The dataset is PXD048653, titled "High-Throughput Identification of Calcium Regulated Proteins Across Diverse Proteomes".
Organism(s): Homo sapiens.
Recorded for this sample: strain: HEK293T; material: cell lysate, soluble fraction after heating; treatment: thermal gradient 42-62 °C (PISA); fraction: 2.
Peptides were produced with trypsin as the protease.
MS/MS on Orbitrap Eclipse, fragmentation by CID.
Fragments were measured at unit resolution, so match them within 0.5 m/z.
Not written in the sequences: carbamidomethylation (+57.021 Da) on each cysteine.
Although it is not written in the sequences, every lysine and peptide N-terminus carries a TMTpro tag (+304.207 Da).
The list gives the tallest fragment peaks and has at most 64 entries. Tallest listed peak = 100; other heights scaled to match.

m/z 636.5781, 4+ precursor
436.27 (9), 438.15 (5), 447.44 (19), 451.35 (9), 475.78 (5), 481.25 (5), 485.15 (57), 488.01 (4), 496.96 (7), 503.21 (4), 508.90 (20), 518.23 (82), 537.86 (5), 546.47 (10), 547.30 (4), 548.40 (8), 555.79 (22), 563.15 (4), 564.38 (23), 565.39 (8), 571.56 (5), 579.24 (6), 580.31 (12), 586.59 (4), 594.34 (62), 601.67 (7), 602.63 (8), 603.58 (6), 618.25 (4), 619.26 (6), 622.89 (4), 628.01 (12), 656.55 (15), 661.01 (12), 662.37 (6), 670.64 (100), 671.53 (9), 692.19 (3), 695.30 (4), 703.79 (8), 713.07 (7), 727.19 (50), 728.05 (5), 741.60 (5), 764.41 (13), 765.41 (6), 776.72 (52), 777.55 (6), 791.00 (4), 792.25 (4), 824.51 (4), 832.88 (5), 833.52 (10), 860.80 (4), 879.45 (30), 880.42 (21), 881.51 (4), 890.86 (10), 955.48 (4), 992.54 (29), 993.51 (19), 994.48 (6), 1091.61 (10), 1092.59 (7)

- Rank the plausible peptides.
  ENFEHIQHIVIDEAQNFR, 99%

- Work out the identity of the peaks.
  {"670.64": "b8^2", "518.23": "b10^3", "485.15": "b9^3", "776.72": "b10^2", "727.19": "b9^2", "879.45": "y7", "992.54": "y8", "564.38": "y4", "555.79": "b11^3", "880.42": "y7 isotope", "993.51": "y8 isotope", "764.41": "y6", "661.01": "b14^3", "1091.61": "y9", "890.86": "b12^2", "546.47": "y9^2", "436.27": "y3", "548.40": "b2", "565.39": "y4 isotope", "1092.59": "y9 isotope", "765.41": "y6 isotope", "481.25": "b5^2", "824.51": "b4"}

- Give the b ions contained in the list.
  b2, b4, b5, b8, b9, b10, b11, b12 and b14.

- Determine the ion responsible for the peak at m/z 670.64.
  m/z 670.64 is b8^2: the first 8 residues (ENFEHIQH), charge 2+.

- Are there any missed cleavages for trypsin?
  No missed cleavages.